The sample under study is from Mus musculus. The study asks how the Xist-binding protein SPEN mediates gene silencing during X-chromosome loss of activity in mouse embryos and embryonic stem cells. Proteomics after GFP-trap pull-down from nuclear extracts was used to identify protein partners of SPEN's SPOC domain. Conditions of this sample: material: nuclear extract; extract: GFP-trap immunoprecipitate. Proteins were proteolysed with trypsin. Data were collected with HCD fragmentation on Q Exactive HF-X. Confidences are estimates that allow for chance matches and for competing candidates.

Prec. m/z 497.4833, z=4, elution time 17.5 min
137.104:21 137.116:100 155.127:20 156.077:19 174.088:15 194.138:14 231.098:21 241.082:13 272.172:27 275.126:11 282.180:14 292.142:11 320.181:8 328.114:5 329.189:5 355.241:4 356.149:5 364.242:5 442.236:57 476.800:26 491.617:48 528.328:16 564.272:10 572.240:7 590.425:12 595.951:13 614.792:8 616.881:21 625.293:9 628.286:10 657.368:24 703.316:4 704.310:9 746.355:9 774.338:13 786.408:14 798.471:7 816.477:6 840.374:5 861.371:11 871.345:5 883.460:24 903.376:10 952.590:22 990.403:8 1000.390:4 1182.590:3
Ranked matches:
1) NSGSREQTDEPEEKQPR, 0.99
Theoretical neutral mass: 1985.9039 Da
Precursor error: +0.1 ppm
Share of listed intensity explained: 30%
Protein: Zinc finger CCCH domain-containing protein 8 (Zc3h8, Q9JJ48)
Residues: 174-190
Measured neutral mass: 1985.904 Da
Order not shown by the fragments: N1-S2, G3-Q7, D9-E10, K14-Q15, P16-R17
Peak identities: 174.088 a2 | 272.172 y2 | 320.181 y5-H2O++ | 329.189 y5++ | 442.236 y7++ | 528.328 y4 | 564.272 y9++ | 595.951 y15+++ | 614.792 y10++ | 657.368 y5 | 786.408 y6 | 883.460 y7